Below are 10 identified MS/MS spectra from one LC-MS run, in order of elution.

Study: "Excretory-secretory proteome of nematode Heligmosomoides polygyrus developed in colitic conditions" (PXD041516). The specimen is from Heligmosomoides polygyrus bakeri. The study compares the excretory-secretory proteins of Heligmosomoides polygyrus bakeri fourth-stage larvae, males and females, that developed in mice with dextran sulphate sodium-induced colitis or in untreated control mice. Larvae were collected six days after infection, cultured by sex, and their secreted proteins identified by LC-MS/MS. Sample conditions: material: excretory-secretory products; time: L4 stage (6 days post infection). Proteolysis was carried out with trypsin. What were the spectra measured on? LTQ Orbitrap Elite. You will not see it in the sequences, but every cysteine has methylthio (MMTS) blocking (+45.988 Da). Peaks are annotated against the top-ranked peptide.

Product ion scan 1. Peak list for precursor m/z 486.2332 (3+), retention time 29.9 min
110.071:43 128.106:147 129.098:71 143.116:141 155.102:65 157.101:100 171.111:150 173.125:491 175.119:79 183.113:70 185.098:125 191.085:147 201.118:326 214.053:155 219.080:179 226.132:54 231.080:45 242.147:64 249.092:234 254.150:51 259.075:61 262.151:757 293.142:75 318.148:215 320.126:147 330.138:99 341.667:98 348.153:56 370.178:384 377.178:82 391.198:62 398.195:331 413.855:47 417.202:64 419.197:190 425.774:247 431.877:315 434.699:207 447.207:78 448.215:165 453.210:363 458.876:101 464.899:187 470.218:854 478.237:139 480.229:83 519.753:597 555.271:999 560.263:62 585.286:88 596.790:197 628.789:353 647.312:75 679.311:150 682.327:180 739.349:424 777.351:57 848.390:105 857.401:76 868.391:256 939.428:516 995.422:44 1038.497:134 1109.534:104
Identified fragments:
110.071  imm(H)
143.116  internal AV-CO
171.111  internal AV
175.119  y1
183.113  b2-H2O
191.085  internal M[+15.9949]A-CO
219.080  internal M[+15.9949]A
231.080  internal TM[+15.9949]-H2O
249.092  internal TM[+15.9949]
262.151  y2
293.142  y5 2+
318.148  internal M[+15.9949]AV
320.126  internal TM[+15.9949]A
341.667  y6 2+
370.178  y7 2+
377.178  y3
391.198  a4
419.197  b4
434.699  y8 2+
448.215  y4
453.210  y13 3+
464.899  precursor-CH4SO 3+
470.218  y9 2+
480.229  precursor-H2O 3+
519.753  y10 2+
555.271  y11 2+
596.790  y12-CH4SO 2+
628.789  y12 2+
647.312  y13-CH4SO 2+
679.311  y13 2+
682.327  y6
739.349  y7
868.391  y8
939.428  y9
1038.497  y10
1109.534  y11
Interpretation: VTM[+15.9949]AVAEGPHADSR, 0.99
Bond coverage: 13 of 13

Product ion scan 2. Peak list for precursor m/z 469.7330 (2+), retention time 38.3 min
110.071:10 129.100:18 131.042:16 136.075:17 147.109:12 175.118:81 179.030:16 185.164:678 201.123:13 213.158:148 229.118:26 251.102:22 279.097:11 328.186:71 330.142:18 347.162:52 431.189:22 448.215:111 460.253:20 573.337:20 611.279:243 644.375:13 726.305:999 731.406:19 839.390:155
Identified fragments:
136.075  imm(Y)
175.118  y1
185.164  a2
201.123  internal ID-CO
213.158  b2
229.118  internal ID
251.102  internal DY-CO
279.097  internal DY
328.186  b3
330.142  y3-NH3
431.189  y4-NH3
448.215  y4
611.279  y5
726.305  y6
839.390  y7
Interpretation: VIDYTGDR, 0.99
Bond coverage: 5 of 7

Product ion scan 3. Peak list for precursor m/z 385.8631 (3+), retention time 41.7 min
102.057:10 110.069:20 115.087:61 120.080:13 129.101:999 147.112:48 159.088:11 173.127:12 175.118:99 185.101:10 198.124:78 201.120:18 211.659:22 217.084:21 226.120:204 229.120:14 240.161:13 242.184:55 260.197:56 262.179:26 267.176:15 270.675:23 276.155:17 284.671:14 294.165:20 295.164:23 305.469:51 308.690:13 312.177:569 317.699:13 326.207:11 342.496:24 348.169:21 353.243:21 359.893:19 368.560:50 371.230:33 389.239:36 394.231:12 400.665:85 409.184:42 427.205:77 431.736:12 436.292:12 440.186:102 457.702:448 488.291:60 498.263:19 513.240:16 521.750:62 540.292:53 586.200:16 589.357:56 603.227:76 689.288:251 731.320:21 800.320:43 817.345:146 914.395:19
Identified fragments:
110.069  imm(H)
175.118  y1
198.124  internal PQ-CO
226.120  internal PQ
229.120  internal LD
242.184  b2
294.165  y2-H2O
305.469  y7 3+
312.177  y2
348.169  y8 3+
400.665  y6-NH3 2+
427.205  y3
457.702  y7 2+
513.240  y8-NH3 2+
521.750  y8 2+
540.292  y4
603.227  internal PQCLD
689.288  y5
800.320  y6-NH3
817.345  y6
914.395  y7
Interpretation: LKPQCLDHR, 0.99
Bond coverage: 8 of 8

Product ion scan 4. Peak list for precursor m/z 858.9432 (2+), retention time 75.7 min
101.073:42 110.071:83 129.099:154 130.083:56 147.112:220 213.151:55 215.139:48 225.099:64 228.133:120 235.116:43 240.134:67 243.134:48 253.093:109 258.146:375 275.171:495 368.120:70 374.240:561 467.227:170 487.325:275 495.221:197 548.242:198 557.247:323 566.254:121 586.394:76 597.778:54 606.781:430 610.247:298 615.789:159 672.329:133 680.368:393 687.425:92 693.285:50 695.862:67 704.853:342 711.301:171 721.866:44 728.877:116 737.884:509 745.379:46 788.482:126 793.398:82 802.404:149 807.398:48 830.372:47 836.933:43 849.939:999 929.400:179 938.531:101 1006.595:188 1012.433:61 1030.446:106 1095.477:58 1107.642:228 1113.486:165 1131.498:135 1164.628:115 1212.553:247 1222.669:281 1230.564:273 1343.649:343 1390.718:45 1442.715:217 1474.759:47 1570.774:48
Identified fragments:
110.071  imm(H)
147.112  y1
215.139  a2
225.099  internal DH-CO
228.133  internal VQ
243.134  b2
253.093  internal DH
258.146  y2-NH3
275.171  y2
368.120  internal DHD
374.240  y3
467.227  a4
487.325  y4
495.221  b4
557.247  b10-H2O 2+
566.254  b10 2+
586.394  y5
606.781  b11-H2O 2+
610.247  b5
615.789  b11 2+
672.329  b12 2+
680.368  y12 2+
693.285  b6-H2O
711.301  b6
721.866  b13 2+
728.877  y13-H2O 2+
737.884  y13 2+
788.482  y7
793.398  y14-H2O 2+
802.404  y14 2+
849.939  precursor-H2O 2+
929.400  b8
1006.595  y9
1012.433  b9-H2O
1030.446  b9
1107.642  y10
1113.486  b10-H2O
1131.498  b10
1212.553  b11-H2O
1222.669  y11
1230.564  b11
1343.649  b12
1442.715  b13
1474.759  y13
1570.774  b14
Interpretation: LEDHDTFATTVIVQK, 0.99
Bond coverage: 13 of 14

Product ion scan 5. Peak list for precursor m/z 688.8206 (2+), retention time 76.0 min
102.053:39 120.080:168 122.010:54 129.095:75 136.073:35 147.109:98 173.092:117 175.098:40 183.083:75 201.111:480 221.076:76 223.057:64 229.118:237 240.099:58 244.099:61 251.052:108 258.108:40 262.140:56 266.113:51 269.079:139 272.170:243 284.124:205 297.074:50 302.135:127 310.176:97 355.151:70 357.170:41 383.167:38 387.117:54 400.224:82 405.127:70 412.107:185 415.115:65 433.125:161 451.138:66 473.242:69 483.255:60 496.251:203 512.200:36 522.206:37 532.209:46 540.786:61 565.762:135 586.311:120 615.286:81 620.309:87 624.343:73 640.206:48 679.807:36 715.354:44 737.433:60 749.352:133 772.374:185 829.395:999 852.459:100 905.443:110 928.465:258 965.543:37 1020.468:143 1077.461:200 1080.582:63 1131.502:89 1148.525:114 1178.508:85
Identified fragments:
120.080  imm(F)
262.140  y2
269.079  a2
297.074  b2
412.107  b3
496.251  y4
540.786  y9 2+
615.286  y10 2+
624.343  y5
640.206  b5
679.807  precursor-H2O 2+
737.433  y6
852.459  y7
965.543  y8
1080.582  y9
Interpretation: FCDLDIKPHDK, 0.99
Bond coverage: 8 of 10

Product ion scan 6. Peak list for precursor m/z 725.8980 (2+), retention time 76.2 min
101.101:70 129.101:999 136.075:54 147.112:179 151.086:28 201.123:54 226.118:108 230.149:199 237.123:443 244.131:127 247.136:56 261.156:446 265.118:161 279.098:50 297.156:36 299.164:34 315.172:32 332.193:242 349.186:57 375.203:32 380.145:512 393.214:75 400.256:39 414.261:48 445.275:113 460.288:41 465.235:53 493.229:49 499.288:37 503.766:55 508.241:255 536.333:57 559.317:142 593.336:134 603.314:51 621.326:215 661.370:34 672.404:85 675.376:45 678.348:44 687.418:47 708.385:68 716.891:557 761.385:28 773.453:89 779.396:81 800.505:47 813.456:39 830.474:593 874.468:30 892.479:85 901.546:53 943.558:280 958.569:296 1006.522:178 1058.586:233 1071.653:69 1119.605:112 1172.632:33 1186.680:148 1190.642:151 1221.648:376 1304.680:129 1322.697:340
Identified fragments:
129.101  y1-H2O
136.075  imm(Y)
147.112  y1
230.149  b2
237.123  internal TY-CO
244.131  y2-NH3
261.156  y2
265.118  internal TY
279.098  internal YD
332.193  y3
375.203  b3-H2O
380.145  internal TYD
393.214  b3
445.275  y4
493.229  internal TYDI
503.766  b9 2+
508.241  b4
559.317  y5
603.314  b5-H2O
621.326  b5
672.404  y6
678.348  b6
716.891  precursor-H2O 2+
761.385  b7-H2O
773.453  y7
779.396  b7
830.474  y8
874.468  b8-H2O
892.479  b8
943.558  y9
1006.522  b9
1058.586  y10
1119.605  b10
1172.632  b11-H2O
1190.642  b11
1221.648  y11
1304.680  b12
1322.697  y12
Interpretation: KTYDIGTLNLANK, 0.99
Bond coverage: 12 of 12

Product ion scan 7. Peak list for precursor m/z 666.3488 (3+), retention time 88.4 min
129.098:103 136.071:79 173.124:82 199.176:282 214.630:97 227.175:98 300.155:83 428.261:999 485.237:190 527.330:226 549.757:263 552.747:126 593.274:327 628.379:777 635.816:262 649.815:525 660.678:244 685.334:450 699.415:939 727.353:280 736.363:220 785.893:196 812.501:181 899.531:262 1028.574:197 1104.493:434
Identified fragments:
300.155  a3
428.261  y4
485.237  b8 2+
527.330  y5
549.757  b9 2+
593.274  b10 2+
628.379  y6
649.815  b11 2+
660.678  precursor-NH3 3+
685.334  b12 2+
699.415  y7
812.501  y8
899.531  y9
1028.574  y10
Interpretation: [+42.0106]-ADVKKHCVESLATVPVGR, 0.85; alternatively another sequence or form, 0.15
Bond coverage: 7 of 17

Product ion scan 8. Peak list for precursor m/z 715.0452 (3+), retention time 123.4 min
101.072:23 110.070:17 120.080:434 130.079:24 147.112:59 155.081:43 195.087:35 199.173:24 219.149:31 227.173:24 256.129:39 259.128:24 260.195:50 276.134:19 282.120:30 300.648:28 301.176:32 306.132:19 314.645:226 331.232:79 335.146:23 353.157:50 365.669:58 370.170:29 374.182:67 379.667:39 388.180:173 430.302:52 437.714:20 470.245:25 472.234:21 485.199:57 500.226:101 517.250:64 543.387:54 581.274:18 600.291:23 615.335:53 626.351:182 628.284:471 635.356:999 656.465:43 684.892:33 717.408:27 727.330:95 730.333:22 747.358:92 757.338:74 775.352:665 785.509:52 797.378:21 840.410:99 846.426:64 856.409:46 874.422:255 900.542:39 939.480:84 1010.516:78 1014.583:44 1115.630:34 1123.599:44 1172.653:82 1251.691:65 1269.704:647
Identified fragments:
101.072  imm(Q)
110.070  imm(H)
120.080  imm(F)
147.112  y1
155.081  internal PG
195.087  b2
256.129  internal PGT
260.195  y2
276.134  internal FQ
282.120  b3
306.132  b6-NH3 2+
314.645  b6 2+
331.232  y3
335.146  b4-H2O
353.157  b4
370.170  internal PGTN
379.667  b7-NH3 2+
388.180  b7 2+
430.302  y4
437.714  b8 2+
472.234  a5
485.199  internal PGTND
500.226  b5
543.387  y5
600.291  a6
626.351  y12-H2O 2+
628.284  b6
635.356  y12 2+
656.465  y6
684.892  y13 2+
747.358  a7
757.338  b7-H2O
775.352  b7
785.509  y7
846.426  a8
856.409  b8-H2O
874.422  b8
900.542  y8
1014.583  y9
1115.630  y10
1172.653  y11
1251.691  y12-H2O
1269.704  y12
Interpretation: GHSAFQFVPGTNDEIIVALK, 0.99
Bond coverage: 18 of 19

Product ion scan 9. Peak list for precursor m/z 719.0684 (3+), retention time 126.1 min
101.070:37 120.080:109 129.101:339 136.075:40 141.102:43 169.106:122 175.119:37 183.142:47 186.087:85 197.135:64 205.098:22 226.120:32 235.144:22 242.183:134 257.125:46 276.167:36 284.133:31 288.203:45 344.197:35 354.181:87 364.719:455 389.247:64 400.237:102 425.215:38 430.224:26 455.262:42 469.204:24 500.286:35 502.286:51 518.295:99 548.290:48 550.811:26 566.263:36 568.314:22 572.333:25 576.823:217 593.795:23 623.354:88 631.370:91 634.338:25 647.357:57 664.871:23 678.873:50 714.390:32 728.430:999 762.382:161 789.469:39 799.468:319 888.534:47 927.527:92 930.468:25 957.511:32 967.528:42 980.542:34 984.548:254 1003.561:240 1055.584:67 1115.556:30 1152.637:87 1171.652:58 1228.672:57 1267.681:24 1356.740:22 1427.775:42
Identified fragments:
101.070  imm(Q)
120.080  imm(F)
175.119  y1
186.087  internal GQ
205.098  internal FG
226.120  internal PAG
257.125  internal AGQ
276.167  y2
344.197  internal PVF
364.719  y6 2+
389.247  y3
400.237  y7 2+
425.215  internal PAGQA
455.262  y8-H2O 2+
500.286  y4-H2O
502.286  b9 2+
518.295  y4
548.290  internal PVFGF
550.811  b10 2+
568.314  y11-NH3 2+
576.823  y11 2+
634.338  y12 2+
647.357  internal PVFGFV
678.873  b13 2+
714.390  b14 2+
728.430  y6
789.469  b7
799.468  y7
888.534  b8
927.527  y8
957.511  y18 2+
967.528  y9-NH3
984.548  y9
1003.561  b9
1055.584  y10
1152.637  y11
1171.652  b11
1228.672  b12
1356.740  b13
1427.775  b14
Interpretation: LKPVFGFVDPAGQAPLEITR, 0.99
Bond coverage: 13 of 19

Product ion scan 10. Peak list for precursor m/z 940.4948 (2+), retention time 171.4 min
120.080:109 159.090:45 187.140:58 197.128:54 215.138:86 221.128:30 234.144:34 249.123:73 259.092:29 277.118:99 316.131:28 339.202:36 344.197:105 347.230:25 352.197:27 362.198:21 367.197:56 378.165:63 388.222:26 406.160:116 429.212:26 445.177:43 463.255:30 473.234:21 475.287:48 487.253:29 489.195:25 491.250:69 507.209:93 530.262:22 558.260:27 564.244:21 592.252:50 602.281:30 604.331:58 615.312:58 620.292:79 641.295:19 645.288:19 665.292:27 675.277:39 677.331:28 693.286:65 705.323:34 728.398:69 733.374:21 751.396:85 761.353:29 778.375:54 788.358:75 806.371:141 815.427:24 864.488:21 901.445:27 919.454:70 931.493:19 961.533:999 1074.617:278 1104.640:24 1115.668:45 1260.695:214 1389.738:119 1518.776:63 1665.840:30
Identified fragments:
120.080  imm(F)
159.090  imm(W)
197.128  b2-H2O
215.138  b2
221.128  internal TF-CO
234.144  y2
249.123  internal TF
259.092  internal EE
277.118  internal FE
316.131  internal EW
344.197  b3-H2O
347.230  y3
378.165  internal TFE
406.160  internal FEE
429.212  internal EWL
463.255  a4
473.234  b4-H2O
475.287  y4
487.253  internal PIFE
491.250  b4
507.209  internal TFEE
602.281  b5-H2O
604.331  y5
615.312  internal PIFEQ
620.292  b5
728.398  internal PIFEQL
751.396  y6
778.375  a6
788.358  b6-H2O
806.371  b6
864.488  y7
901.445  b7-H2O
919.454  b7
931.493  precursor-H2O 2+
961.533  y8
1074.617  y9
1260.695  y10
1389.738  y11
1518.776  y12
1665.840  y13
Interpretation: ITFEEWLPIFEQLSK, 0.99
Bond coverage: 12 of 14